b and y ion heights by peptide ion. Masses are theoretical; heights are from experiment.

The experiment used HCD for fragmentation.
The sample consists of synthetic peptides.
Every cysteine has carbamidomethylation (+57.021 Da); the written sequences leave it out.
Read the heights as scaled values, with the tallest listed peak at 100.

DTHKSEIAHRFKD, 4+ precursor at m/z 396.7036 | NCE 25
134.045 30 y(1)+
217.082 8 b(2)+
351.688 10 y(5)++
368.193 61 y(9)+++
387.206 31 y(6)++
410.891 19 y(10)+++
443.748 26 y(7)++
456.577 100 y(11)+++
490.260 39 y(12)+++
551.786 20 y(9)++

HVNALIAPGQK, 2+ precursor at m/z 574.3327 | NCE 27
147.113 6 y(1)+
237.135 66 b(2)+
275.171 2 y(2)+
332.193 3 y(3)+
351.178 5 b(3)+
422.215 8 b(4)+
429.246 52 y(4)+
500.283 24 y(5)+
501.280 1 b(10)++
535.299 13 b(5)+
613.367 13 y(6)+
648.383 18 b(6)+
719.420 31 b(7)+
726.451 10 y(7)+
797.488 12 y(8)+
873.494 2 b(9)+
911.531 100 y(9)+
1001.553 5 b(10)+
1010.599 19 y(10)+

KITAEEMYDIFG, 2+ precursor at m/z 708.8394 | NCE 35
223.108 100 y(2)+
242.186 4 b(2)+
336.192 2 y(3)+
343.234 7 b(3)+
414.271 5 b(4)+
541.247 2 b(9)++
543.314 11 b(5)+
672.356 16 b(6)+
803.397 26 b(7)+
966.460 8 b(8)+
1081.487 67 b(9)+
1194.571 16 b(10)+

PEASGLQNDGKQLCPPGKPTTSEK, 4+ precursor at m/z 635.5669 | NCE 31
147.113 17 y(1)+
227.103 77 b(2)+
276.155 5 y(2)+
298.140 28 b(3)+
331.671 5 y(6)++
363.187 3 y(3)+
385.172 7 b(4)+
442.193 14 b(5)+
464.235 3 y(4)+
472.756 8 y(9)++
521.282 100 y(10)++
524.280 3 y(14)+++
543.287 17 y(15)+++
555.277 18 b(6)+
565.283 3 y(5)+
601.298 19 y(11)++
613.294 12 b(12)++
619.644 7 y(17)+++
657.840 6 y(12)++
662.330 53 y(18)+++
662.336 53 y(6)+
669.836 10 b(13)++
683.336 10 b(7)+
700.025 6 y(19)+++
719.032 20 y(20)+++
721.869 21 y(13)++
748.043 37 y(21)+++
749.851 10 b(14)++
771.722 89 y(22)+++
797.379 4 b(8)+
798.378 6 b(15)++
798.385 6 b(23)+++
814.427 20 y(15)++
814.736 37 y(23)+++
847.452 9 y(8)+
871.941 9 y(16)++
912.406 9 b(9)+
928.962 18 y(17)++
944.505 26 y(9)+
992.991 11 y(18)++
1041.557 53 y(10)+
1121.560 3 y(21)++
1201.588 6 y(11)+

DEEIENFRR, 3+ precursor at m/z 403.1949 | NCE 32
175.119 100 y(1)+
245.077 10 b(2)+
296.669 23 y(4)++
361.191 29 y(5)++
417.733 43 y(6)++
482.254 48 y(7)++
721.374 3 y(5)+

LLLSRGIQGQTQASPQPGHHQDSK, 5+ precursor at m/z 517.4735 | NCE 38
147.113 18 y(1)+
227.175 64 b(2)+
234.145 64 y(2)+
307.648 2 y(5)++
340.259 3 b(3)+
349.172 10 y(3)+
376.178 8 y(6)++
377.253 2 b(7)++
377.516 12 y(10)+++
404.688 2 y(7)++
430.206 3 y(12)+++
441.282 3 b(8)++
453.215 47 y(8)++
469.793 3 b(9)++
477.230 14 y(4)+
517.244 14 y(9)++
533.822 4 b(10)++
549.261 3 y(15)+++
565.771 37 y(10)++
583.393 3 b(5)+
584.346 3 b(11)++
609.286 17 y(11)++
614.289 29 y(5)+
640.414 9 b(6)+
644.805 9 y(12)++
751.348 9 y(6)+
753.498 14 b(7)+
808.370 8 y(7)+
881.557 15 b(8)+
905.422 100 y(8)+
938.578 8 b(9)+
1066.637 6 b(10)+
1130.534 5 y(10)+

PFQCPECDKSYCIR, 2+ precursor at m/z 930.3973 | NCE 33
175.119 13 y(1)+
245.128 32 b(2)+
288.203 5 y(2)+
373.187 43 b(3)+
448.234 6 y(3)+
533.218 21 b(4)+
611.297 8 y(4)+
630.270 7 b(5)+
664.292 23 y(10)++
698.329 18 y(5)+
744.307 16 y(11)++
808.337 9 y(12)++
826.424 32 y(6)+
881.871 12 y(13)++
941.451 11 y(7)+
1034.371 4 b(8)+
1101.482 15 y(8)+
1230.524 10 y(9)+
1327.577 100 y(10)+
1487.608 32 y(11)+

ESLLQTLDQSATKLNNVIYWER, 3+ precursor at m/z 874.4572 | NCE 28
175.119 14 y(1)+
217.082 9 b(2)+
304.162 8 y(2)+
330.166 32 b(3)+
443.250 10 b(4)+
490.241 10 y(3)+
653.304 12 y(4)+
766.388 27 y(5)+
797.423 20 y(13)++
861.452 23 y(14)++
865.457 36 y(6)+
918.966 38 y(15)++
975.508 51 y(16)++
979.500 12 y(7)+
1026.031 100 y(17)++
1090.061 56 y(18)++
1093.542 14 y(8)+
1146.603 32 y(19)++

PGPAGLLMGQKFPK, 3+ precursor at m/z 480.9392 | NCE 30
147.113 99 y(1)+
155.081 47 b(2)+
244.166 88 y(2)+
380.193 30 b(5)+
391.234 28 y(3)+
493.277 74 b(6)+
559.823 23 y(10)++
595.342 27 y(11)++
606.361 65 b(7)+
643.868 48 y(12)++
647.388 29 y(5)+
672.379 88 y(13)++
704.409 100 y(6)+
794.423 13 b(9)+
835.449 52 y(7)+

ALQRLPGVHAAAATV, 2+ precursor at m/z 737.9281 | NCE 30
110.071 7 imm H
219.134 6 y(2)+
469.288 6 b(4)+
486.791 45 b(9)++
522.309 59 b(10)++
557.828 94 b(11)++
582.372 11 b(5)+
593.346 100 b(12)++
628.865 63 b(13)++
640.341 6 y(7)+
679.389 20 b(14)++
835.515 23 b(8)+
893.484 5 y(10)+
972.574 9 b(9)+
1043.611 4 b(10)+
1185.685 5 b(12)+

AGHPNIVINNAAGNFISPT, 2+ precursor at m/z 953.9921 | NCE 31
120.066 3 y(1)+
217.118 100 y(2)+
266.125 17 b(3)+
304.150 45 y(3)+
458.754 2 b(9)++
477.220 4 b(5)+
515.775 13 b(10)++
551.294 15 b(11)++
564.303 2 y(5)+
586.812 6 b(12)++
590.305 17 b(6)+
615.323 4 b(13)++
672.344 7 b(14)++
689.373 23 b(7)+
745.879 34 b(15)++
802.457 21 b(8)+
845.937 1 b(17)++
916.500 9 b(9)+
1030.543 8 b(10)+
1101.580 14 b(11)+
1172.617 11 b(12)+
1229.639 4 b(13)+
1343.682 8 b(14)+
1490.750 9 b(15)+
1603.834 6 b(16)+
1690.866 4 b(17)+

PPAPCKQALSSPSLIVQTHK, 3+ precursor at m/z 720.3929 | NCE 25
147.113 17 y(1)+
266.150 20 b(3)+
326.168 24 b(6)++
482.258 16 b(9)++
511.803 67 y(9)++
513.278 14 y(4)+
523.233 13 b(5)+
525.774 9 b(10)++
555.319 30 y(10)++
569.290 22 b(11)++
612.346 32 y(5)+
617.816 8 b(12)++
651.328 7 b(6)+
661.332 18 b(13)++
717.874 12 b(14)++
725.430 26 y(6)+
774.416 16 b(15)++
838.515 10 y(7)+
850.424 15 b(8)+
925.547 16 y(8)+
938.503 9 b(18)++
947.514 100 y(17)++
1022.599 53 y(9)+
1050.540 17 b(10)+
1109.631 13 y(10)+
1137.572 15 b(11)+
1196.663 20 y(11)+

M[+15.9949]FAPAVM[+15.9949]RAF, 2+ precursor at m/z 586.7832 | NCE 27
166.086 6 y(1)+
295.111 46 b(2)+
366.148 57 b(3)+
393.224 2 y(3)+
404.213 16 y(7)++
439.731 6 y(8)++
468.725 1 b(8)++
504.244 1 b(9)++
534.238 1 b(5)+
540.260 5 y(4)+
633.307 1 b(6)+
639.328 4 y(5)+
710.365 4 y(6)+
807.418 100 y(7)+
878.455 24 y(8)+
1007.480 3 b(9)+
1025.524 3 y(9)+

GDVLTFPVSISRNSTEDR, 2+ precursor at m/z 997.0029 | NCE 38
175.119 100 y(1)+
272.124 59 b(3)+
290.146 53 y(2)+
385.208 9 b(4)+
486.256 20 b(5)+
607.268 8 y(5)+
680.844 30 y(12)++
754.379 24 y(13)++
804.902 9 y(14)++
861.444 7 y(15)++
910.979 83 y(16)++
1116.594 5 b(11)+